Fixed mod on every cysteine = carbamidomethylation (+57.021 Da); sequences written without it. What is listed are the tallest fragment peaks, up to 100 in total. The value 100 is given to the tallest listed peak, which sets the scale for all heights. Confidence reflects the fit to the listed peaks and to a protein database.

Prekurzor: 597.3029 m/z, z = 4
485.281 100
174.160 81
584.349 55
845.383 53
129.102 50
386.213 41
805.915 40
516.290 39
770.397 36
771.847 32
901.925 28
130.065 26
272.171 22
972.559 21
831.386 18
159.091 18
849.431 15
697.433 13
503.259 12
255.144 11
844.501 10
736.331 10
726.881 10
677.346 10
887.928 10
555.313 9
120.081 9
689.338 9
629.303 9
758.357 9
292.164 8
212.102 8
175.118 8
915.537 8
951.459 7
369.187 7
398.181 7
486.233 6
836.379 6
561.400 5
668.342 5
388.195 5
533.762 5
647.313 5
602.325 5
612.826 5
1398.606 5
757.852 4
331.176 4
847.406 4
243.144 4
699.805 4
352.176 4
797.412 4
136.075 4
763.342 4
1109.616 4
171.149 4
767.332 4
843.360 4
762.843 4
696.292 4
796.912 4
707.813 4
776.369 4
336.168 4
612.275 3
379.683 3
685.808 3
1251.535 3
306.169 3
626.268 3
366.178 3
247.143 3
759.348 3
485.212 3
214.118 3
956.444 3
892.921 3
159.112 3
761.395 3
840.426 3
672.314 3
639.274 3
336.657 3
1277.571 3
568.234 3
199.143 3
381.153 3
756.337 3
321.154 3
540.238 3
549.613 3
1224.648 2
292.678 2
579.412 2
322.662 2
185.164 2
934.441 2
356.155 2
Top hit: KYPNWSASVEDHGAFLVVNPR
Assignment confidence: secure
Not ruled out: nothing close
Molecular formula: C109H160N30O31 | Mass error: -1.7 ppm | Explained intensity: 68% | Cleavages seen: 18 of 20 | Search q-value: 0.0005 | Order not fixed by the main ion series: K1-Y2, P3-N4
Ion assignments:
120.081,immonium F
136.075,immonium Y
159.091,immonium W
171.149,VV-CO internal
175.118,y1
199.143,VV internal
212.102,PN internal
214.118,VN internal
243.144,y4^2+
255.144,y2-NH3
272.171,y2
292.164,b2
292.678,y5^2+
336.168,b5-H2O^2+
336.657,b5-NH3^2+
369.187,y3-NH3
379.683,b6-H2O^2+
381.153,DHGA internal
386.213,y3
398.181,PNW internal
485.212,PNWS internal
485.281,y4
486.233,b4-NH3
503.259,b4
555.313,y10^2+
584.349,y5
612.826,y11^2+
668.342,y12-H2O^2+
672.314,b5-NH3
677.346,y12^2+
689.338,b5
697.433,y6
726.881,y13^2+
736.331,b13^2+
758.357,b6-H2O
759.348,b6-NH3
761.395,y14-H2O^2+
762.843,b14-H2O^2+
763.342,b14-NH3^2+
770.397,y14^2+
771.847,b14^2+
776.369,b6
796.912,y15-H2O^2+
797.412,y15-H2O^2+ isotope
805.915,y15^2+
836.379,b15-H2O^2+
840.426,y16-H2O^2+
844.501,y7
845.383,b15^2+
847.406,b7
849.431,y16^2+
892.921,b16-H2O^2+
901.925,b16^2+
915.537,y8
934.441,b8
951.459,b17^2+
972.559,y9
1109.616,y10
1224.648,y11
1277.571,b11

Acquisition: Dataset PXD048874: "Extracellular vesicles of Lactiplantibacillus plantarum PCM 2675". Sample details: organism: Lactiplantibacillus plantarum; strain: PCM 2675; material: extracellular vesicles; medium: MRS agar. Digest: trypsin. Analysis was carried out on Q Exactive HF.